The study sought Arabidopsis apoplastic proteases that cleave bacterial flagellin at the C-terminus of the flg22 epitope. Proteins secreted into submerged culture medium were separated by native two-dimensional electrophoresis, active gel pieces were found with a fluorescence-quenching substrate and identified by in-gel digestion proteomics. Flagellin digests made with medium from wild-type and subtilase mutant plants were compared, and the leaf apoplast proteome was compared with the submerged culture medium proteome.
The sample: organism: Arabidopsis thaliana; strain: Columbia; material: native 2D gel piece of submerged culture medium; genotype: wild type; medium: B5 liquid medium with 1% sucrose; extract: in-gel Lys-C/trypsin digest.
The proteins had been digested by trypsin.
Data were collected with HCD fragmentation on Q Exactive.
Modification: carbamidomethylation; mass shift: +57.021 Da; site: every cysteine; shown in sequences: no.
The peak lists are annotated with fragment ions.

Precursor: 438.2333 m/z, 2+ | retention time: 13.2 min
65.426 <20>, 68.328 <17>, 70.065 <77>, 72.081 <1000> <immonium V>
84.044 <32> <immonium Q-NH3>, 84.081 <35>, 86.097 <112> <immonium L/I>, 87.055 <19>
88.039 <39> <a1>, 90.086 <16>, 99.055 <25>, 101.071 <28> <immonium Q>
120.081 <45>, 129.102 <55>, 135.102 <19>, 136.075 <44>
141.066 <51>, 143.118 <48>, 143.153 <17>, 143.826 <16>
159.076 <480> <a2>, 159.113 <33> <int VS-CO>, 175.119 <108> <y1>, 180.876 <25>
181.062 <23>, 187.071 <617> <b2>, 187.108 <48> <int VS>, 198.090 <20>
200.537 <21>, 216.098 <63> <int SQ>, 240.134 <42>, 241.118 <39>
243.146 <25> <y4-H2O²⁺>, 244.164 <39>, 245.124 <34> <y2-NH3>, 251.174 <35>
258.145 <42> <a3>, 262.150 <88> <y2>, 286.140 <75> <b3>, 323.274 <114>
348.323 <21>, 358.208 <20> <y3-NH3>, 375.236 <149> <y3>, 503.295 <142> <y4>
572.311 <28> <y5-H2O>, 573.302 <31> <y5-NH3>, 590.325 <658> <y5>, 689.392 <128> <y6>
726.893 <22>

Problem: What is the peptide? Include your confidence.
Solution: DAVSQLSR
P(correct): 99%

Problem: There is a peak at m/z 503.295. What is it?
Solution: The peak at m/z 503.295 is the ion y4, which here means the last 4 residues (QLSR), charge 1+.

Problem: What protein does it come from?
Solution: Polygalacturonase (At4g23500, A0A5S9XVT1, Arabidopsis thaliana), residues 89 to 96 (not unique: other genes encoding it, 3).

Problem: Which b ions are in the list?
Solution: b2 and b3.

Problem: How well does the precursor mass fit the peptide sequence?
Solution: The calculated m/z is 438.2327, so the error is +1.4 ppm.